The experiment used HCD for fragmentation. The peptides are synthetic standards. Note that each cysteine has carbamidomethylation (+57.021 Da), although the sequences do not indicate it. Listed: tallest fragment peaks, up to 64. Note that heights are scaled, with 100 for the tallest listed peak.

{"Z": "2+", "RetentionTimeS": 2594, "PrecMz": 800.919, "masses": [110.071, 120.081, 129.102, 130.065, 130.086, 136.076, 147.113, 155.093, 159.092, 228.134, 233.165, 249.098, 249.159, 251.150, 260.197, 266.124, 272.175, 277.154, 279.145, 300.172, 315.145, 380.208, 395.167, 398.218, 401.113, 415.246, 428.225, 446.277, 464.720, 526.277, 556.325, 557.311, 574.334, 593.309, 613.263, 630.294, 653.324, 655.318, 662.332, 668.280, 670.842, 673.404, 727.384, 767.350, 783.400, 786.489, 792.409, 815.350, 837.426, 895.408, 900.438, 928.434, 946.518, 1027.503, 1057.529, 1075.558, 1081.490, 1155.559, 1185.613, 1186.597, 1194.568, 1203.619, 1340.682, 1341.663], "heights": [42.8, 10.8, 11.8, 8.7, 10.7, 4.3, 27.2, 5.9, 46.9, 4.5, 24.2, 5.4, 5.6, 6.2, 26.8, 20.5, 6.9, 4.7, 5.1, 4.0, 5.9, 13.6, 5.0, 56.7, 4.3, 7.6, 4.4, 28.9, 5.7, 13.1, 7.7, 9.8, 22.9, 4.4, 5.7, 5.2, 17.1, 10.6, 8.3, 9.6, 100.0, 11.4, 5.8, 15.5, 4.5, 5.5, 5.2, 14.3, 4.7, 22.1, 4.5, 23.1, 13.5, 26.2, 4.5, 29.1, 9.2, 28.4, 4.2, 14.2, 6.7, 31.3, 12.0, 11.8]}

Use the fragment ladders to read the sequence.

In neutral form, the 2+ precursor at m/z 800.919 has a mass of 1599.823 Da.

The y series goes from the C-terminus, and its starting value is water plus a proton (19.018):
y1 147.113: +128.095 = K
y2 260.197: +113.084 = L/I
y3 446.277: +186.080 = W
y4 574.334: +128.057 = Q
y5 673.404: +99.070 = V
y6 786.489: +113.085 = L/I
y7 946.518: +160.029 = C(+57.02)
y8 1075.558: +129.040 = E
y9 1203.619: +128.061 = Q
y10 1340.682: +137.063 = H
Subtract the last y ion from the whole peptide (MH+): 260.15 = a gap consistent with F + L/I

From the N-terminus, the b series, with one proton (1.007) as its origin:
b(n) 398.218: +397.211 = a gap (residues unknown)
b(n) 526.277: +128.059 = Q
b(n) 655.318: +129.041 = E
b(n) 815.350: +160.032 = C(+57.02)
b(n) 928.434: +113.084 = L/I
b(n) 1027.503: +99.069 = V
b(n) 1155.559: +128.056 = Q
From the last b ion up to MH+ less water: 427.26 = a gap (residues unknown)

Partial sequence: [260.15]HQECLVQWLK. Any L could be I.

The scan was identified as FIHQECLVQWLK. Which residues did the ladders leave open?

260.15: FI, 260.152 by calculation
Peptide mass: 1599.823 Da (calculated).

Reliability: 0.99
What each peak is: {"110.071": "imm(H)", "120.081": "imm(F)", "129.102": "y1-H2O", "130.086": "y1-NH3", "147.113": "y1", "159.092": "imm(W)", "228.134": "internal VQ", "233.165": "a2", "251.150": "internal IH", "260.197": "y2", "266.124": "internal HQ", "272.175": "internal WL-CO", "300.172": "internal WL", "315.145": "internal QW", "380.208": "b3-H2O", "395.167": "internal HQE", "398.218": "b3", "446.277": "y3", "464.720": "b7(2+)", "526.277": "b4", "556.325": "y4-H2O", "557.311": "y4-NH3", "574.334": "y4", "593.309": "y9-H2O(2+)", "655.318": "b5", "662.332": "y10-NH3(2+)", "670.842": "y10(2+)", "673.404": "y5", "727.384": "y11(2+)", "786.489": "y6", "792.409": "p-NH3(2+)", "815.350": "b6", "900.438": "a7", "928.434": "b7", "946.518": "y7", "1027.503": "b8", "1075.558": "y8", "1155.559": "b9", "1185.613": "y9-H2O", "1186.597": "y9-NH3", "1203.619": "y9", "1340.682": "y10"}